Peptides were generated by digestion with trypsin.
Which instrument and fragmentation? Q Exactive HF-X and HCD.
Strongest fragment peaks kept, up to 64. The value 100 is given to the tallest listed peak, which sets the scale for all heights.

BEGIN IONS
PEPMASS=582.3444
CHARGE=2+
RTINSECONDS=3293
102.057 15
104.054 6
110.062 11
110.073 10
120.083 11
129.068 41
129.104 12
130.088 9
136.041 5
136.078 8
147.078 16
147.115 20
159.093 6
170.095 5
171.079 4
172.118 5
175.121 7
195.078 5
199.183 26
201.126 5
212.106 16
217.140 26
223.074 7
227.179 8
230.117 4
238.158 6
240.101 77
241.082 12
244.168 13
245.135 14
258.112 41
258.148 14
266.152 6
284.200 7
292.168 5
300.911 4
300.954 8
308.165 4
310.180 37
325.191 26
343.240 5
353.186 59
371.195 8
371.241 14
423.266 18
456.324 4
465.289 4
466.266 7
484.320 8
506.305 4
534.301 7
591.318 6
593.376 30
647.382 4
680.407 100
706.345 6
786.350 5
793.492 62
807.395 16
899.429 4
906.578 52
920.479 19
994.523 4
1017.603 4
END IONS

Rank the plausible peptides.
EQLLSGLLYK
ID confidence: secure

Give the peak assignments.
147.115 y1, 310.180 y2, 423.266 y3, 593.376 y5, 680.407 y6, 793.492 y7, 906.578 y8, 258.112 b2, 371.195 b3, 129.104 y1-H2O, 130.088 y1-NH3, 292.168 y2-H2O, 1017.603 y9-NH3, 240.101 b2-H2O, 241.082 b2-NH3, 353.186 b3-H2O, 102.057 a1, 230.117 a2, 199.183 internal LL-CO, 201.126 internal LS, 227.179 internal LL, 258.148 internal LSG, 284.200 internal GLL, 136.078 Imm-Y

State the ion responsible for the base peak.
m/z 680.407 is labelled y6, which refers to the last 6 residues (SGLLYK), charge 1+.

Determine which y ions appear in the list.
y1, y2, y3, y5, y6, y7 and y8.